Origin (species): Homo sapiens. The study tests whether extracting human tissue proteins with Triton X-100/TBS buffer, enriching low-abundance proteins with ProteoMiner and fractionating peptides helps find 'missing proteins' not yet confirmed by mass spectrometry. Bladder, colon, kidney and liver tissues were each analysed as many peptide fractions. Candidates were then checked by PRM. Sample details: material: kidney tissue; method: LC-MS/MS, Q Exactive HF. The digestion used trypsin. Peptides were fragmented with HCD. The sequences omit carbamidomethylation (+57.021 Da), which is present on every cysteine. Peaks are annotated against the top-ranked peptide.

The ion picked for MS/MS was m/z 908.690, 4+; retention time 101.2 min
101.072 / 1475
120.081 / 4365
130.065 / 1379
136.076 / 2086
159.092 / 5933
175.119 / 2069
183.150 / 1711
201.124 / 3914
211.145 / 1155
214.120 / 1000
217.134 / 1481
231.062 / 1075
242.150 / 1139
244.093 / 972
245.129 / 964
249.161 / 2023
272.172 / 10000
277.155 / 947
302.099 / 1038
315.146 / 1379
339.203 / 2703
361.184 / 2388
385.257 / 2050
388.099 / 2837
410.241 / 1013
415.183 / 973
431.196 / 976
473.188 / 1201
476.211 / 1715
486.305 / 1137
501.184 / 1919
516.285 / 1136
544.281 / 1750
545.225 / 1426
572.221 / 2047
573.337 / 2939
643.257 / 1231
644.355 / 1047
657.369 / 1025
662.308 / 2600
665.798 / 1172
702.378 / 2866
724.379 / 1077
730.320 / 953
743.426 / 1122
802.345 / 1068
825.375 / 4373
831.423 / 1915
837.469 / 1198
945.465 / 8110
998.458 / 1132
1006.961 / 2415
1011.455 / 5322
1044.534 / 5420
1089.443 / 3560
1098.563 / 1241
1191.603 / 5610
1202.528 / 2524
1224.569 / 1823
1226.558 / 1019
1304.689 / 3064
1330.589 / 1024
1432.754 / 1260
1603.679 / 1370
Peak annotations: 272.172 [y(2)] | 945.465 [y(8)] | 159.092 [imm(W)] | 1191.603 [y(10)] | 1044.534 [y(9)] | 120.081 [imm(F)] | 1089.443 [b(10)] | 1304.689 [y(11)] | 573.337 [y(5)] | 702.378 [y(6)] | 339.203 [int(PIQ)] | 1202.528 [b(11)] | 1006.961 [b(19) 2+] | 136.076 [imm(Y)] | 175.119 [y(1)] | 385.257 [y(3)] | 249.161 [a(2)] | 831.423 [y(7)] | 183.150 [int(PI-CO)] | 101.072 [imm(Q)] | 545.225 [b(10) 2+] | 315.146 [int(WQ)] | 1603.679 [b(15)] | 1432.754 [y(12)] | 665.798 [b(12) 2+] | 211.145 [int(PI)] | 242.150 [int(QL)] | 486.305 [y(4)] | 998.458 [b(19)-NH3 2+] | 724.379 [int(PIQAWQ)] | 802.345 [b(15) 2+] | 1330.589 [b(12)] | 410.241 [int(PIQA)] | 214.120 [int(VN)] | 244.093 [int(NE)] | 730.320 [b(13) 2+] | 277.155 [b(2)]
Peptide candidates:
1. YLCGAHSDGQLQEGSPIQAWQLFVNEESTIPR picked at isotope +1 (90%)
Modifications: only the fixed ones
Molecular formula: C159H240N44O52S
Calculated mass: 3629.7209 Da
Bond coverage: 19 of 31
Protein: Polymeric immunoglobulin receptor (PIGR, P01833)
Precursor neutral mass: 3630.731 Da (M+1 peak)
Residues the ladder does not order: Y1-L2, C3-Q10, G14-S15, P16-A19